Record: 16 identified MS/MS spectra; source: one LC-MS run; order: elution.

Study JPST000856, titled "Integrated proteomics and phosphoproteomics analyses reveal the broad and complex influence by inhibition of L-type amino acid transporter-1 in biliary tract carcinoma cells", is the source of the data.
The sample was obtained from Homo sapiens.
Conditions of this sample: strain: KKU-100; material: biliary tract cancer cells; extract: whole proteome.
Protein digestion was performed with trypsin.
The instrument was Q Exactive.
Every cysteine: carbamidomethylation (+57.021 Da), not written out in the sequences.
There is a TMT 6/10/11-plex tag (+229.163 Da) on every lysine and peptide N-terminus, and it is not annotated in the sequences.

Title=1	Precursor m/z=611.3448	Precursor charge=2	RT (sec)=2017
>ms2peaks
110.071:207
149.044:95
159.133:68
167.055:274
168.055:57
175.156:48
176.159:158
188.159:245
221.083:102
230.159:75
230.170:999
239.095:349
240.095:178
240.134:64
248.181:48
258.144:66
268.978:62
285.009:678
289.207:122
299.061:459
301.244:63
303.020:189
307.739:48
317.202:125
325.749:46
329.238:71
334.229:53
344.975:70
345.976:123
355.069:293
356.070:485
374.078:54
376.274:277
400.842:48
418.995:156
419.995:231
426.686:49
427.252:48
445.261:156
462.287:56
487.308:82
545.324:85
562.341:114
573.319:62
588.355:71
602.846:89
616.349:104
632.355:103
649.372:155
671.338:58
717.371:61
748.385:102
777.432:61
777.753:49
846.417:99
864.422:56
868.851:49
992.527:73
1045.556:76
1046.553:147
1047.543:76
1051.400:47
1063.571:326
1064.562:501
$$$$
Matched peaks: 376.274 -> y1, 562.341 -> y3, 649.372 -> y4, 777.432 -> y5, 317.202 -> b1, 445.261 -> b2, 573.319 -> b3, 717.371 -> b5, 846.417 -> b6, 487.308 -> y2-H2O, 427.252 -> b2-H2O, 289.207 -> a1, 545.324 -> a3, 230.170 -> whole tag
Proposed peptides:
  SQQSGEK 99%
Species: Homo sapiens; Order taken from the database: none

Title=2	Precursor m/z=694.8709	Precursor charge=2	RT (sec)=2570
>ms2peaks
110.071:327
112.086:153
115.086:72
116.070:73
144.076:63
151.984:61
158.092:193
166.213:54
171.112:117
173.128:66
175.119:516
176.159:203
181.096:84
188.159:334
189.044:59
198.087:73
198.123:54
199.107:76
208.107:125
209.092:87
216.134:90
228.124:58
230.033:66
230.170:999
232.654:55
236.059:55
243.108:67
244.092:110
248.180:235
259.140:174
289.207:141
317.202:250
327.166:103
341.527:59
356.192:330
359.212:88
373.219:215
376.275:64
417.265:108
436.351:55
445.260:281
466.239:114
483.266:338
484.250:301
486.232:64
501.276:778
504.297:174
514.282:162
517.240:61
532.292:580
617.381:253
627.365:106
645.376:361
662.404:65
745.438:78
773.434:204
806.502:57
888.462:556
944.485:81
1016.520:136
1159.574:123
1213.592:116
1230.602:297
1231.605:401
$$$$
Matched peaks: 175.119 -> y1, 373.219 -> y3, 501.276 -> y4, 944.485 -> y8, 317.202 -> b1, 445.260 -> b2, 532.292 -> b3, 645.376 -> b4, 773.434 -> b5, 888.462 -> b6, 1016.520 -> b7, 158.092 -> y1-NH3, 259.140 -> y2-NH3, 356.192 -> y3-NH3, 483.266 -> y4-H2O, 484.250 -> y4-NH3, 514.282 -> b3-H2O, 627.365 -> b4-H2O, 289.207 -> a1, 417.265 -> a2, 504.297 -> a3, 617.381 -> a4, 745.438 -> a5, 171.112 -> int. PT-CO, 181.096 -> int. PT-H2O, 199.107 -> int. PT, 244.092 -> int. QD, 327.166 -> int. QPT, 112.086 -> R-NH3 immonium, 230.170 -> whole tag
Proposed peptides:
  SQSLQDQPTR 99%
Species: Homo sapiens; Order taken from the database: P8-T9

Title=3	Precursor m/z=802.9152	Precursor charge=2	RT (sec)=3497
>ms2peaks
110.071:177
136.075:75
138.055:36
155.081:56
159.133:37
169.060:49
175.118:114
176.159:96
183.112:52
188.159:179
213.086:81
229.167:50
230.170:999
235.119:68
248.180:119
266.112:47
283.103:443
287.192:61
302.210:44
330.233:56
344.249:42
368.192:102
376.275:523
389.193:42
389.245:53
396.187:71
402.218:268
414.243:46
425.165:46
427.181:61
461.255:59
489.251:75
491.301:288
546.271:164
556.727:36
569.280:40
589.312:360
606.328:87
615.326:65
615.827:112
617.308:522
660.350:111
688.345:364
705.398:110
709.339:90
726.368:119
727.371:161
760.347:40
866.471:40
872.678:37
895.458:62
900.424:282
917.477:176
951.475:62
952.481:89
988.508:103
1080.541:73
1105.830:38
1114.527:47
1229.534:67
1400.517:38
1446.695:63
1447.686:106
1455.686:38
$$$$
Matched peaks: 376.275 -> y1, 491.301 -> y2, 606.328 -> y3, 705.398 -> y4, 917.477 -> y6, 988.508 -> y7, 287.192 -> b1, 402.218 -> b2, 489.251 -> b3, 546.271 -> b4, 617.308 -> b5, 688.345 -> b6, 900.424 -> b8, 1114.527 -> b10, 1229.534 -> b11, 461.255 -> a3, 589.312 -> a5, 660.350 -> a6, 213.086 -> int. PD, 427.181 -> int. PDVD, 230.170 -> whole tag
Proposed peptides:
  GDSGAAPDVDDK 99%
Species: Homo sapiens; Order taken from the database: P7-D8

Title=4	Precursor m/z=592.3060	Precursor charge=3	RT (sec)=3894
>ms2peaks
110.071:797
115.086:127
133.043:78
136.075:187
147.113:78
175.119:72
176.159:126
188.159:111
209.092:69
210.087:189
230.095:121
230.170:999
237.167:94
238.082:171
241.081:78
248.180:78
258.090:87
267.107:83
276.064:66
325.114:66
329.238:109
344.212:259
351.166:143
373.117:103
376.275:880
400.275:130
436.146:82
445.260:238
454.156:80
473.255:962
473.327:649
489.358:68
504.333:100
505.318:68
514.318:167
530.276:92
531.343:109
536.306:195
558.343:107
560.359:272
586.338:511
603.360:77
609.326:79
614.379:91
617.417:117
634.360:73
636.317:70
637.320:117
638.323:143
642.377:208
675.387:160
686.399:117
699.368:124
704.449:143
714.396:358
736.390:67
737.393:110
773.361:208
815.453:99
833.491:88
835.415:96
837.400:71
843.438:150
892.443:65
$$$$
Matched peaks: 376.275 -> y1, 473.327 -> y2, 237.167 -> y2²⁺, 560.359 -> y3, 675.387 -> y4, 835.415 -> y5, 344.212 -> b1, 473.255 -> b2, 586.338 -> b3, 714.396 -> b4, 843.438 -> b5, 445.260 -> a2, 558.343 -> a3, 686.399 -> a4, 230.095 -> int. PC-CO, 258.090 -> int. PC, 276.064 -> int. CD, 373.117 -> int. PCD, 133.043 -> C(cam) immonium, 230.170 -> whole tag
Proposed peptides:
  NELQEPCDSPK 99%
Species: Homo sapiens; Order taken from the database: none

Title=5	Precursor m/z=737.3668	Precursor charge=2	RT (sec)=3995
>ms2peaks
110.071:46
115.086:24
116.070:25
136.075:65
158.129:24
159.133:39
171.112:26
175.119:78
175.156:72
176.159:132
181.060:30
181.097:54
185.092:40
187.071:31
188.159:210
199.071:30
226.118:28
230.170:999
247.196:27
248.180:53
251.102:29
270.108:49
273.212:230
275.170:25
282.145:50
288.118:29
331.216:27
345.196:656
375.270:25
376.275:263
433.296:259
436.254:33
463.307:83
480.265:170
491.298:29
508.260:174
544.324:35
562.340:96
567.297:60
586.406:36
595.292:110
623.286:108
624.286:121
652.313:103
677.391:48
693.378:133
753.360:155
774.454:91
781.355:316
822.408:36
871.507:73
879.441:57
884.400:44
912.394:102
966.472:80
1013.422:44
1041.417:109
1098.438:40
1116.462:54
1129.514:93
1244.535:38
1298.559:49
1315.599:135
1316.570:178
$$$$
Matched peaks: 376.275 -> y1, 433.296 -> y2, 562.340 -> y3, 693.378 -> y4, 879.441 -> y6, 966.472 -> y7, 345.196 -> b1, 508.260 -> b2, 595.292 -> b3, 652.313 -> b4, 781.355 -> b5, 912.394 -> b6, 544.324 -> y3-H2O, 480.265 -> a2, 567.297 -> a3, 753.360 -> a5, 884.400 -> a6, 187.071 -> int. GE, 251.102 -> int. YS, 136.075 -> Y immonium, 230.170 -> whole tag
Proposed peptides:
  DYSGEMEGK 99%
Species: Homo sapiens; Order taken from the database: none

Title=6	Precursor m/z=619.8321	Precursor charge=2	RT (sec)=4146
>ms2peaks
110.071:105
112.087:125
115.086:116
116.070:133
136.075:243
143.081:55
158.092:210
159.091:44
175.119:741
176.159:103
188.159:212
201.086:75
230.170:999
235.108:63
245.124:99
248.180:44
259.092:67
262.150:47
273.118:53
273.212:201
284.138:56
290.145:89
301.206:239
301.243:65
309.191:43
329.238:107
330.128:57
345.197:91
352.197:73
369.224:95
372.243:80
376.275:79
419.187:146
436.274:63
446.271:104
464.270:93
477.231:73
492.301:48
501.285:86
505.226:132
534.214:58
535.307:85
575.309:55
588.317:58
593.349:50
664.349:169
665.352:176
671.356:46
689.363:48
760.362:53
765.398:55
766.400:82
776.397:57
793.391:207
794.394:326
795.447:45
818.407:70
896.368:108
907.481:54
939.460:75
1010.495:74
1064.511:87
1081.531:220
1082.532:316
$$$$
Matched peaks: 175.119 -> y1, 262.150 -> y2, 446.271 -> y4, 575.309 -> y5, 301.206 -> b1, 464.270 -> b2, 535.307 -> b3, 664.349 -> b4, 793.391 -> b5, 158.092 -> y1-NH3, 245.124 -> y2-NH3, 273.212 -> a1, 436.274 -> a2, 765.398 -> a5, 330.128 -> int. AEE, 112.087 -> R-NH3 immonium, 136.075 -> Y immonium, 230.170 -> whole tag
Proposed peptides:
  AYAEELASR 99%
Species: Homo sapiens; Order taken from the database: L6-A7

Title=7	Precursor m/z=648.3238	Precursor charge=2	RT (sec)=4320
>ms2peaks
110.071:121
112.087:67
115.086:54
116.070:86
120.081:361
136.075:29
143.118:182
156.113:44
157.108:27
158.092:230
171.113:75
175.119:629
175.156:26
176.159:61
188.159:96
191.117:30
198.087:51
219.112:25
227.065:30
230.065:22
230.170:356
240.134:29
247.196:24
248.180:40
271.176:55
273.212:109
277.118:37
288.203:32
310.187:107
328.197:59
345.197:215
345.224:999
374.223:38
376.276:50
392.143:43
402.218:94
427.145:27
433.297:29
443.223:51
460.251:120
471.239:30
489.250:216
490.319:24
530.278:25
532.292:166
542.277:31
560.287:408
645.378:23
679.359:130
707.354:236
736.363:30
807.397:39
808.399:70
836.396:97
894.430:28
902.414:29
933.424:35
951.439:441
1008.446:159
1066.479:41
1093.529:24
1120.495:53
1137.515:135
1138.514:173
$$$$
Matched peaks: 175.119 -> y1, 288.203 -> y2, 345.224 -> y3, 460.251 -> y4, 736.363 -> y6, 807.397 -> y7, 894.430 -> y8, 345.197 -> b1, 402.218 -> b2, 489.250 -> b3, 560.287 -> b4, 707.354 -> b5, 836.396 -> b6, 1008.446 -> b8, 157.108 -> y1-H2O, 158.092 -> y1-NH3, 271.176 -> y2-NH3, 328.197 -> y3-NH3, 443.223 -> y4-NH3, 471.239 -> b3-H2O, 542.277 -> b4-H2O, 374.223 -> a2, 532.292 -> a4, 679.359 -> a5, 808.399 -> a6, 143.118 -> int. GL-CO, 171.113 -> int. GL, 191.117 -> int. AF-CO, 219.112 -> int. AF, 277.118 -> int. FE, 392.143 -> int. FED, 112.087 -> R-NH3 immonium, 120.081 -> F immonium, 230.170 -> whole tag
Proposed peptides:
  DGSAFEDGLR 99%
Species: Homo sapiens; Order taken from the database: none

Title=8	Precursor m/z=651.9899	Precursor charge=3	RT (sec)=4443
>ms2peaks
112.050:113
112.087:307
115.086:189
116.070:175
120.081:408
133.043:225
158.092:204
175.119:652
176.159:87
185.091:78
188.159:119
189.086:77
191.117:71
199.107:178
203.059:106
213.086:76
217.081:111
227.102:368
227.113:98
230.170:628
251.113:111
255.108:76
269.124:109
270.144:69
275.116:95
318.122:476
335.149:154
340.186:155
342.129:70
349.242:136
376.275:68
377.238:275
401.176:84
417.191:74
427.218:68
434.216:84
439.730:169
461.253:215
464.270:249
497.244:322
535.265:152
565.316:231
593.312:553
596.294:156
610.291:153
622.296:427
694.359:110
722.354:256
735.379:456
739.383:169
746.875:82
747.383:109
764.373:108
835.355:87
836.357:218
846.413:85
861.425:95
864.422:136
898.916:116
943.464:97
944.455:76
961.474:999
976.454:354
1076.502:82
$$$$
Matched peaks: 175.119 -> y1, 335.149 -> y2, 434.216 -> y3, 535.265 -> y4, 622.296 -> y5, 735.379 -> y6, 864.422 -> y7, 961.474 -> y8, 1076.502 -> y9, 377.238 -> b1, 464.270 -> b2, 593.312 -> b3, 722.354 -> b4, 439.730 -> b5²⁺, 497.244 -> b6²⁺, 610.291 -> b8²⁺, 158.092 -> y1-NH3, 318.122 -> y2-NH3, 417.191 -> y3-NH3, 846.413 -> y7-H2O, 943.464 -> y8-H2O, 944.455 -> y8-NH3, 861.425 -> b5-NH3, 976.454 -> b6-NH3, 349.242 -> a1, 565.316 -> a3, 694.359 -> a4, 185.091 -> int. DP-CO, 189.086 -> int. ST, 199.107 -> int. PE-CO, 213.086 -> int. DP, 217.081 -> int. SE, 227.102 -> int. PE, 340.186 -> int. PEL, 342.129 -> int. DPE, 401.176 -> int. ERD, 427.218 -> int. PELS, 112.087 -> R-NH3 immonium, 120.081 -> F immonium, 133.043 -> C(cam) immonium, 230.170 -> whole tag
Proposed peptides:
  FSEERDPELSTVCR 99%
Species: Homo sapiens; Order taken from the database: none

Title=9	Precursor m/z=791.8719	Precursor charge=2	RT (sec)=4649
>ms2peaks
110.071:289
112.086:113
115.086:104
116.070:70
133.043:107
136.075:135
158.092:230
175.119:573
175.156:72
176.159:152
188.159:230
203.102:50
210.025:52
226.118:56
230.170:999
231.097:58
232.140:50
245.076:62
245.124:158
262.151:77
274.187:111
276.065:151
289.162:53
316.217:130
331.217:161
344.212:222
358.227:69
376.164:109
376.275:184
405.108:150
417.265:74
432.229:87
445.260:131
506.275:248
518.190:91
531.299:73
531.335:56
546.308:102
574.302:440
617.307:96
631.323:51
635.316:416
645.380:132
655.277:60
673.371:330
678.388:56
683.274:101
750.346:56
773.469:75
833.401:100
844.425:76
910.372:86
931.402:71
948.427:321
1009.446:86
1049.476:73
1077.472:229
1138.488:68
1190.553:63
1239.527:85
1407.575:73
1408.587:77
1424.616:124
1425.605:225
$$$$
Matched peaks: 175.119 -> y1, 262.151 -> y2, 506.275 -> y4, 635.316 -> y5, 750.346 -> y6, 910.372 -> y7, 1009.446 -> y8, 1138.488 -> y9, 1239.527 -> y10, 344.212 -> b1, 445.260 -> b2, 574.302 -> b3, 673.371 -> b4, 833.401 -> b5, 948.427 -> b6, 1077.472 -> b7, 1190.553 -> b8, 158.092 -> y1-NH3, 245.124 -> y2-NH3, 376.164 -> y3-NH3, 617.307 -> y5-H2O, 931.402 -> b6-NH3, 316.217 -> a1, 417.265 -> a2, 546.308 -> a3, 645.380 -> a4, 1049.476 -> a7, 203.102 -> int. TE-CO, 231.097 -> int. TE, 245.076 -> int. DE, 276.065 -> int. CD, 405.108 -> int. CDE, 518.190 -> int. CDEL, 112.086 -> R-NH3 immonium, 133.043 -> C(cam) immonium, 230.170 -> whole tag
Proposed peptides:
  NTEVCDELMSR 99%
Species: Homo sapiens; Order taken from the database: none

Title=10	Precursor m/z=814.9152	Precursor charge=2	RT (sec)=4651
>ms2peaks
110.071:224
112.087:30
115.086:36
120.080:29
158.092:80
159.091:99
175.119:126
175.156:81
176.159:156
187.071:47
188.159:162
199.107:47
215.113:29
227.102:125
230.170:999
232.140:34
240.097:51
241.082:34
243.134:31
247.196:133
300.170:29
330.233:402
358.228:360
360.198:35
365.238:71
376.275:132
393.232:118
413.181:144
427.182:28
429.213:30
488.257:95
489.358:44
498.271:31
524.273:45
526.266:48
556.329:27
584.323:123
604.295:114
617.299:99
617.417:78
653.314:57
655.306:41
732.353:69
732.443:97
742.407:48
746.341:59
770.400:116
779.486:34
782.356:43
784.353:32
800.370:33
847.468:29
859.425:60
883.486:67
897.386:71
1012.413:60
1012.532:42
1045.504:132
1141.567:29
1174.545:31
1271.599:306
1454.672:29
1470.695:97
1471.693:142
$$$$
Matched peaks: 175.119 -> y1, 232.140 -> y2, 360.198 -> y3, 488.257 -> y4, 617.299 -> y5, 746.341 -> y6, 859.425 -> y7, 1045.504 -> y8, 1174.545 -> y9, 1271.599 -> y10, 358.228 -> b1, 584.323 -> b3, 770.400 -> b4, 883.486 -> b5, 1012.532 -> b6, 1141.567 -> b7, 158.092 -> y1-NH3, 215.113 -> y2-NH3, 330.233 -> a1, 556.329 -> a3, 742.407 -> a4, 413.181 -> int. PEW, 429.213 -> int. EWL, 526.266 -> int. PEWL, 655.306 -> int. PEWLE, 784.353 -> int. PEWLEE, 112.087 -> R-NH3 immonium, 159.091 -> W immonium, 230.170 -> whole tag
Proposed peptides:
  QPEWLEEQQGR 99%
Species: Homo sapiens; Order taken from the database: none

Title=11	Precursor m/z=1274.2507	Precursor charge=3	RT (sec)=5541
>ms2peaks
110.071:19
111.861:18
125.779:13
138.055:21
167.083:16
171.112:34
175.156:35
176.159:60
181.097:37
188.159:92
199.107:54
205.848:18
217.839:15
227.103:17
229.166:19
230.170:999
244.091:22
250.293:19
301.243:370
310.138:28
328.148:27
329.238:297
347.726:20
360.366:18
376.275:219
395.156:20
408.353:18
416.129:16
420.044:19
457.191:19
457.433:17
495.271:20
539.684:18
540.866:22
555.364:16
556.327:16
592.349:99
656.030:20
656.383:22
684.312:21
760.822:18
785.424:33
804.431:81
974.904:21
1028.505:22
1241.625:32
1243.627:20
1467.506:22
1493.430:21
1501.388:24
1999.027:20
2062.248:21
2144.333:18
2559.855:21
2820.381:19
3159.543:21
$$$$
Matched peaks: 376.275 -> y1, 592.349 -> y3, 804.431 -> y5, 1241.625 -> y9, 329.238 -> b1, 656.383 -> b4, 785.424 -> b5, 1028.505 -> b7, 301.243 -> a1, 310.138 -> int. PTE-H2O, 328.148 -> int. PTE, 457.191 -> int. PTEE, 230.170 -> whole tag
Proposed peptides:
  VPTEENEMSSEADMECLNQRPPENPDTDK 90%
Species: Homo sapiens; Order taken from the database: P2-E4, N6-E7, M8-R20, P21-N24, P25-D26, T27-D28

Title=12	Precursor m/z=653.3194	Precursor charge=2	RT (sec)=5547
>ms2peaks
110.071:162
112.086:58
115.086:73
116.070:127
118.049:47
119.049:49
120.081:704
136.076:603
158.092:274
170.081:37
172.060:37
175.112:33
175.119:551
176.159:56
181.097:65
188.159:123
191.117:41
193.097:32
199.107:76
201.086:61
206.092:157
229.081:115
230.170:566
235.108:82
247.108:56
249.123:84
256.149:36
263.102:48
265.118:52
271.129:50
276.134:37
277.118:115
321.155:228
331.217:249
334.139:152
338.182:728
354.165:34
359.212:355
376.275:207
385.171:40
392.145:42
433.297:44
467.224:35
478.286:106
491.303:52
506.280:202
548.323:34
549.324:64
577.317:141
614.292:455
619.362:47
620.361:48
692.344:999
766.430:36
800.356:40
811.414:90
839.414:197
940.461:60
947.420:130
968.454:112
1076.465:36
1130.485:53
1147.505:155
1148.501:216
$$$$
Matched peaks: 175.119 -> y1, 338.182 -> y2, 467.224 -> y3, 614.292 -> y4, 800.356 -> y6, 947.420 -> y7, 359.212 -> b1, 506.280 -> b2, 577.317 -> b3, 692.344 -> b4, 839.414 -> b5, 968.454 -> b6, 158.092 -> y1-NH3, 321.155 -> y2-NH3, 331.217 -> a1, 478.286 -> a2, 549.324 -> a3, 811.414 -> a5, 940.461 -> a6, 235.108 -> int. DF-CO, 249.123 -> int. FE-CO, 263.102 -> int. DF, 277.118 -> int. FE, 334.139 -> int. FAD, 392.145 -> int. DFE, 112.086 -> R-NH3 immonium, 120.081 -> F immonium, 136.076 -> Y immonium, 230.170 -> whole tag
Proposed peptides:
  EFADFEYR 99%
Species: Homo sapiens; Order taken from the database: none

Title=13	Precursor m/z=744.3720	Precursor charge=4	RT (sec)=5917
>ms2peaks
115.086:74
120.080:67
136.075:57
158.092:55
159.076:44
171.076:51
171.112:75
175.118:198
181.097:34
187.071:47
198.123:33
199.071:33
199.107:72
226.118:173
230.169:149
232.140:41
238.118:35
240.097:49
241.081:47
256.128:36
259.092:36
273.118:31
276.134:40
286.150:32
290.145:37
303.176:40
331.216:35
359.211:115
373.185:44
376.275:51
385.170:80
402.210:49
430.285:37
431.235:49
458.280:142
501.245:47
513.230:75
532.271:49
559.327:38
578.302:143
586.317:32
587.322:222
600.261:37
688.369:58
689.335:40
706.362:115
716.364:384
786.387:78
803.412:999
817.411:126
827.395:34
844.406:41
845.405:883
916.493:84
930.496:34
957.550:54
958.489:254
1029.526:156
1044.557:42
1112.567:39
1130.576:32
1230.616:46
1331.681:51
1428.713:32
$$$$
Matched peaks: 175.118 -> y1, 303.176 -> y2, 431.235 -> y3, 578.302 -> y4, 706.362 -> y5, 803.412 -> y6, 402.210 -> y6²⁺, 916.493 -> y7, 1044.557 -> y8, 1230.616 -> y10, 1428.713 -> y12, 359.211 -> b1, 458.280 -> b2, 587.322 -> b3, 716.364 -> b4, 845.405 -> b5, 958.489 -> b6, 1029.526 -> b7, 1130.576 -> b8, 158.092 -> y1-NH3, 286.150 -> y2-NH3, 689.335 -> y5-NH3, 786.387 -> y6-NH3, 827.395 -> b5-H2O, 1112.567 -> b8-H2O, 331.216 -> a1, 430.285 -> a2, 559.327 -> a3, 688.369 -> a4, 817.411 -> a5, 930.496 -> a6, 159.076 -> int. TG, 171.112 -> int. PT-CO, 181.097 -> int. PT-H2O, 187.071 -> int. GE, 198.123 -> int. PQ-CO, 199.107 -> int. PT, 226.118 -> int. PQ, 238.118 -> int. PTG-H2O, 241.081 -> int. EE-H2O, 256.128 -> int. PTG, 259.092 -> int. EE, 273.118 -> int. GQS, 276.134 -> int. QF, 373.185 -> int. PQF, 385.170 -> int. PTGE, 501.245 -> int. PQFQ, 513.230 -> int. PTGEQ, 120.080 -> F immonium, 230.169 -> whole tag
Proposed peptides:
  EVEEELATSGGQSPTGEQIPQFQQR 99%
Species: Homo sapiens; Order taken from the database: S9-S13, P14-T15, G16-E17

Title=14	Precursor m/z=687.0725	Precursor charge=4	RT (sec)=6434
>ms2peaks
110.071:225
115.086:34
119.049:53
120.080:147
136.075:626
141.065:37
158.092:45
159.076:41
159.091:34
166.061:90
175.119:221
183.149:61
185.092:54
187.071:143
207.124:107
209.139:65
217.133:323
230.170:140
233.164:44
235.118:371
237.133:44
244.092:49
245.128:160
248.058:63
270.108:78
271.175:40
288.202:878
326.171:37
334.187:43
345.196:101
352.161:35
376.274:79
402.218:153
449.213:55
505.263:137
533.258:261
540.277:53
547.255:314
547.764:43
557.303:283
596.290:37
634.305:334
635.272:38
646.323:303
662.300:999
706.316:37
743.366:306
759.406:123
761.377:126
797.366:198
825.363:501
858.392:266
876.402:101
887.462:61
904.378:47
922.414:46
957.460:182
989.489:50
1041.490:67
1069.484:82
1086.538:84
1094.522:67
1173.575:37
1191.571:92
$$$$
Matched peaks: 175.119 -> y1, 288.202 -> y2, 557.303 -> y5, 743.366 -> y7, 858.392 -> y8, 957.460 -> y9, 1094.522 -> y10, 547.764 -> y10²⁺, 1191.571 -> y11, 596.290 -> y11²⁺, 345.196 -> b1, 402.218 -> b2, 533.258 -> b3, 662.300 -> b4, 825.363 -> b5, 922.414 -> b6, 1069.484 -> b7, 158.092 -> y1-NH3, 271.175 -> y2-NH3, 540.277 -> y5-NH3, 505.263 -> a3, 634.305 -> a4, 797.366 -> a5, 1041.490 -> a7, 159.076 -> int. GE-CO, 187.071 -> int. GE, 207.124 -> int. PH-CO, 209.139 -> int. HV-CO, 217.133 -> int. PF-CO, 235.118 -> int. PH, 237.133 -> int. HV, 244.092 -> int. GEG, 245.128 -> int. PF, 270.108 -> int. PGD, 334.187 -> int. PHV, 352.161 -> int. HVD, 449.213 -> int. PHVD, 635.272 -> int. PHVDGE, 110.071 -> H immonium, 120.080 -> F immonium, 136.075 -> Y immonium, 230.170 -> whole tag
Proposed peptides:
  DGMEYPFIGEGEPHVDGEPGDLR 99%
Species: Homo sapiens; Order taken from the database: I8-E12, G17-E18, P19-D21

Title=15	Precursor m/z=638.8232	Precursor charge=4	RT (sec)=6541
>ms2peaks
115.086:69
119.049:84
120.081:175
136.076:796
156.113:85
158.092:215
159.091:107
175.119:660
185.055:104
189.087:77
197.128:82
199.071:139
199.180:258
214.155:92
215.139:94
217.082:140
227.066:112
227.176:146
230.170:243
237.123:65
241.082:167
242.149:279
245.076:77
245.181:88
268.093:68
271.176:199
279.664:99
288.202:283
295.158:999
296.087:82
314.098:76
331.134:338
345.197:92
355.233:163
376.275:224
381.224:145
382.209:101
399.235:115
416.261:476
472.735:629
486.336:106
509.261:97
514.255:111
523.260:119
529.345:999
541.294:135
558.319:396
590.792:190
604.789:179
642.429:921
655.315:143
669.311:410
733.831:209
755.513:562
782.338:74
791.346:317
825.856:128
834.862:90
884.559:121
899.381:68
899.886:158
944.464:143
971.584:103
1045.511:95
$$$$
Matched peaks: 175.119 -> y1, 288.202 -> y2, 416.261 -> y3, 529.345 -> y4, 642.429 -> y5, 755.513 -> y6, 884.559 -> y7, 971.584 -> y8, 558.319 -> b3, 279.664 -> b3²⁺, 944.464 -> b7, 472.735 -> b7²⁺, 1045.511 -> b8, 523.260 -> b8²⁺, 604.789 -> b9²⁺, 669.311 -> b10²⁺, 733.831 -> b11²⁺, 791.346 -> b12²⁺, 834.862 -> b13²⁺, 899.381 -> b14²⁺, 158.092 -> y1-NH3, 271.176 -> y2-NH3, 399.235 -> y3-NH3, 541.294 -> b3-NH3, 514.255 -> b8-H2O²⁺, 782.338 -> b12-H2O²⁺, 825.856 -> b13-H2O²⁺, 189.087 -> int. DT-CO, 199.071 -> int. DT-H2O, 199.180 -> int. LL-CO, 214.155 -> int. LQ-CO, 217.082 -> int. DT, 227.066 -> int. ED-H2O, 227.176 -> int. LL, 242.149 -> int. LQ, 245.076 -> int. ED, 355.233 -> int. LLQ, 136.076 -> Y immonium, 230.170 -> whole tag
Proposed peptides:
  GRDPSSDTYEEDSELLLQIR 99%
Species: Homo sapiens; Order taken from the database: G1-D3, P4-D7

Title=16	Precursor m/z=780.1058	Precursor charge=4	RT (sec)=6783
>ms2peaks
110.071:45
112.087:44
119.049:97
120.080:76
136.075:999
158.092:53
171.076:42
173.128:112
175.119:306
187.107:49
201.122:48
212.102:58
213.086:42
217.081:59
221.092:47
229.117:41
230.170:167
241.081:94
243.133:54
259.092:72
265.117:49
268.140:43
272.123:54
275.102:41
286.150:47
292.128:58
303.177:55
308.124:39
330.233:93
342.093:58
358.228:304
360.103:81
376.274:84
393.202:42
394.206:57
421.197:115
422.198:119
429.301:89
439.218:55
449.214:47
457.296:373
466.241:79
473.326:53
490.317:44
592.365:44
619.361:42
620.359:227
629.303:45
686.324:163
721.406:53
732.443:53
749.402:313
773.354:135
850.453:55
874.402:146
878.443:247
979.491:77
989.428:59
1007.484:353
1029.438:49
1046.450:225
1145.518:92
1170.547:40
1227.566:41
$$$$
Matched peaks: 175.119 -> y1, 303.177 -> y2, 466.241 -> y3, 629.303 -> y4, 686.324 -> y5, 773.354 -> y6, 874.402 -> y7, 989.428 -> y8, 1046.450 -> y9, 1145.518 -> y10, 358.228 -> b1, 457.296 -> b2, 620.359 -> b3, 749.402 -> b4, 878.443 -> b5, 1007.484 -> b6, 1170.547 -> b7, 1227.566 -> b8, 158.092 -> y1-NH3, 286.150 -> y2-NH3, 449.214 -> y3-NH3, 330.233 -> a1, 429.301 -> a2, 592.365 -> a3, 721.406 -> a4, 850.453 -> a5, 979.491 -> a6, 173.128 -> int. SL-CO, 201.122 -> int. SL, 217.081 -> int. DT, 221.092 -> int. YG, 241.081 -> int. EE-H2O, 243.133 -> int. LE, 259.092 -> int. EE, 272.123 -> int. VGD, 292.128 -> int. YQ, 308.124 -> int. YGS, 342.093 -> int. EDD-H2O, 360.103 -> int. EDD, 112.087 -> R-NH3 immonium, 136.075 -> Y immonium, 230.170 -> whole tag
Proposed peptides:
  QVYEEEYGSSLEDDVVGDTSGYYQR 99%
Species: Homo sapiens; Order taken from the database: S9-V15